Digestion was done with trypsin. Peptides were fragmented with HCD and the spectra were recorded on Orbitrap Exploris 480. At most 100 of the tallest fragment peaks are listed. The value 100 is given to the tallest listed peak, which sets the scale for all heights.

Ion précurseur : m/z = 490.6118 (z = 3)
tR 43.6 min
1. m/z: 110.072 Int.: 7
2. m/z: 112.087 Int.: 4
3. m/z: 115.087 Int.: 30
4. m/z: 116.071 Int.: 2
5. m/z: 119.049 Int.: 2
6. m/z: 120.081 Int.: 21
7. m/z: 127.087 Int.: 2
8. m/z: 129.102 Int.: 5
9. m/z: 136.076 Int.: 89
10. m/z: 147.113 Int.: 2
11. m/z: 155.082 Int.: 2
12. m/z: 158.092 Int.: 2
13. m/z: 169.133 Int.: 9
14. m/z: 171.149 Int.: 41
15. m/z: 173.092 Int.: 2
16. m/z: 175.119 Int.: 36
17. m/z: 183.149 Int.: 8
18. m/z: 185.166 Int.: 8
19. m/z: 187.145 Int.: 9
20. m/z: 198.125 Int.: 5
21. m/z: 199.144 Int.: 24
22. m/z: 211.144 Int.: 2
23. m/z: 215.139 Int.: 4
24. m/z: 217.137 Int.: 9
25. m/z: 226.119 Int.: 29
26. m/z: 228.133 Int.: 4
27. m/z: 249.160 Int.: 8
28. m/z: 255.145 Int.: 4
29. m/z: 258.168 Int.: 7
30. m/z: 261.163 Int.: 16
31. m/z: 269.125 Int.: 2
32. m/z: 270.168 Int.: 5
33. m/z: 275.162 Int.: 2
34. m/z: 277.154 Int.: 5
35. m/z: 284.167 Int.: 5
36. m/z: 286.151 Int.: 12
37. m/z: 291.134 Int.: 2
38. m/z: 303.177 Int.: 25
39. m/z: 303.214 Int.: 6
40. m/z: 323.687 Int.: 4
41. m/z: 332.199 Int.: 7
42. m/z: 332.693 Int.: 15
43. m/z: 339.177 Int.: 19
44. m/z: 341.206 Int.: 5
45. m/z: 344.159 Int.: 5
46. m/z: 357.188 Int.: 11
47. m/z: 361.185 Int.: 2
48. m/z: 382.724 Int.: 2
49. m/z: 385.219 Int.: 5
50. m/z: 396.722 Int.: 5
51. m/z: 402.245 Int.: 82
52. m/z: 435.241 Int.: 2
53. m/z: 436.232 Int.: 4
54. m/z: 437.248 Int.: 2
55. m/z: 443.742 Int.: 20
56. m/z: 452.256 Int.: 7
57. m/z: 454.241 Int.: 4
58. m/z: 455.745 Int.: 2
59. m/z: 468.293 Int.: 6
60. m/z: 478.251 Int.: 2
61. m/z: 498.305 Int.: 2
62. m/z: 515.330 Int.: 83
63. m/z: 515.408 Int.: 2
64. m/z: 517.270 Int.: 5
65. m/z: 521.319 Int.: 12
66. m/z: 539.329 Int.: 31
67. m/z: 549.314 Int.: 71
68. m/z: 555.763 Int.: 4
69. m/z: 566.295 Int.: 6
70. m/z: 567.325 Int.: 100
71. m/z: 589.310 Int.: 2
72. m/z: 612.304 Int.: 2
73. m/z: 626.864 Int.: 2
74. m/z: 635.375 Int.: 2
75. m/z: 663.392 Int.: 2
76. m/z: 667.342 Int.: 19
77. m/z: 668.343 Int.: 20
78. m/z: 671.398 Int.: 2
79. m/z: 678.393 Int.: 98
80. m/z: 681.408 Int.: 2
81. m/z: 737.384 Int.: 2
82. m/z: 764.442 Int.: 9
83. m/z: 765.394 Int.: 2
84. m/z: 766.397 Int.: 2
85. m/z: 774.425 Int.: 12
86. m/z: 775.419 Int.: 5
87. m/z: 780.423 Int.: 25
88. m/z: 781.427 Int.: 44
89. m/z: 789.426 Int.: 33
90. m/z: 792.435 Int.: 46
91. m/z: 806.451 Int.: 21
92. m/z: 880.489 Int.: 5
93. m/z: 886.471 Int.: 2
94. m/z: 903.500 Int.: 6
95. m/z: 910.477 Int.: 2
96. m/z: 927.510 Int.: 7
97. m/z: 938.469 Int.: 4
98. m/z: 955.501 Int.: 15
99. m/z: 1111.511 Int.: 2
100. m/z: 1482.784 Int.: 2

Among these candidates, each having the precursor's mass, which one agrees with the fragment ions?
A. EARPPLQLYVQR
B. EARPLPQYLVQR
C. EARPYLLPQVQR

Answer: B
Totals of matched b and y ions: 11 for A, 19 for B and 6 for C.

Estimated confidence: 99%
Peak annotations: 175.119: y1, 303.177: y2, 402.245: y3, 515.330: y4, 258.168: y4^2, 678.393: y5, 806.451: y6, 903.500: y7, 452.256: y7^2, 635.375: y10^2, 357.188: b3, 454.241: b4, 567.325: b5, 284.167: b5^2, 332.693: b6^2, 792.435: b7, 396.722: b7^2, 955.501: b8, 478.251: b8^2, 158.092: y1-NH3, 286.151: y2-NH3, 385.219: y3-NH3, 498.305: y4-NH3, 789.426: y6-NH3, 886.471: y7-NH3, 443.742: y7-NH3^2, 626.864: y10-NH3^2, 339.177: b3-H2O, 436.232: b4-H2O, 549.314: b5-H2O, 275.162: b5-H2O^2, 323.687: b6-H2O^2, 774.425: b7-H2O, 938.469: b8-NH3, 173.092: a2, 539.329: a5, 764.442: a7, 927.510: a8, 183.149: internal PL-CO, 198.125: internal PQ-CO, 211.144: internal PL, 226.119: internal PQ, 228.133: internal VQ, 249.160: internal YL-CO, 277.154: internal YL, 112.087: imm(R-NH3), 136.076: imm(Y)